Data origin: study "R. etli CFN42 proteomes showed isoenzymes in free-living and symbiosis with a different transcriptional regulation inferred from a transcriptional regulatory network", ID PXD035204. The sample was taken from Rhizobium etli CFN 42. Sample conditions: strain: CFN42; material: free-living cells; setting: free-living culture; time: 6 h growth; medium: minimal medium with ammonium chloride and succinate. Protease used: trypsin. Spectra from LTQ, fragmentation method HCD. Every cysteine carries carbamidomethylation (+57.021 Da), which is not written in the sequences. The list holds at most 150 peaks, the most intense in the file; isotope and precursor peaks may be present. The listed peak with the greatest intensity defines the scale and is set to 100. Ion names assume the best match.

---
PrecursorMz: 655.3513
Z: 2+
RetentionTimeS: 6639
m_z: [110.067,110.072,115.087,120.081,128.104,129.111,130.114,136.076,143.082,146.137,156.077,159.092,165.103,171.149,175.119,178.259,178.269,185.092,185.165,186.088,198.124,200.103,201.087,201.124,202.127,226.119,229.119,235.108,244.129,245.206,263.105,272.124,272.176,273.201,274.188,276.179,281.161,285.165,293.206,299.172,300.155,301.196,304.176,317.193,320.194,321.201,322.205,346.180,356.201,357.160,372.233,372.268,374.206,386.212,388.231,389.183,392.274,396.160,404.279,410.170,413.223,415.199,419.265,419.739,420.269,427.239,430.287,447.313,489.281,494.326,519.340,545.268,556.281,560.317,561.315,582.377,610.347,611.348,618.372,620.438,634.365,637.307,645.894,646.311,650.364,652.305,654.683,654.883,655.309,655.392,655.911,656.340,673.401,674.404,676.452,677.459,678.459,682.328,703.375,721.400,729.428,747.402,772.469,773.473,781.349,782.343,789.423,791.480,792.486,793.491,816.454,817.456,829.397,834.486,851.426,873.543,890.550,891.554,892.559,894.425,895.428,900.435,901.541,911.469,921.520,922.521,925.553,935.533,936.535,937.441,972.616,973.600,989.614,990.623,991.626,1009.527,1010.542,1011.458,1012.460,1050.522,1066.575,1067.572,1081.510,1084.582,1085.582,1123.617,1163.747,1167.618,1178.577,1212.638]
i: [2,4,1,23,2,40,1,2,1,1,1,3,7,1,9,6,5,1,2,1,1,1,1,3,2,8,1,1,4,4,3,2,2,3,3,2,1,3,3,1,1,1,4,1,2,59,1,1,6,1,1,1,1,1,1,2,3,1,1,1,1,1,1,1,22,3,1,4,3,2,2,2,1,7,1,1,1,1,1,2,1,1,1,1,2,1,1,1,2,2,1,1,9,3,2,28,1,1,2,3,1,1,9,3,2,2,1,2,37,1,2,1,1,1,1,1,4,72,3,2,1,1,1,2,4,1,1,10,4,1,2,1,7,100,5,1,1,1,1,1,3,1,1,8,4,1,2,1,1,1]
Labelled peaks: {"175.119": "y1", "317.193": "y3", "388.231": "y4", "489.281": "y5", "560.317": "y6", "673.401": "y7", "772.469": "y8", "935.533": "y9", "1066.575": "y10", "1167.618": "y11", "143.082": "b2", "244.129": "b3", "637.307": "b6", "226.119": "b3-H2O", "357.160": "b4-H2O", "115.087": "a2", "136.076": "imm Y", "561.315": "y6 M+1", "674.404": "y7 M+1", "773.473": "y8 M+1", "936.535": "y9 M+1", "1067.572": "y10 M+1"}
Top candidate: AATMYVLATAAAR (prob. 90%)
PTMs: none
Chemical formula: C57H96N16O17S
Precursor mass error: +1.6 ppm
Bonds covered: 10 of 12
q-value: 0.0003
Source protein: exopolyphosphatase (ppx2, Q2KA41)
Position in protein: 84-96
Organism: Rhizobium etli
Order not fixed by the main ion series: none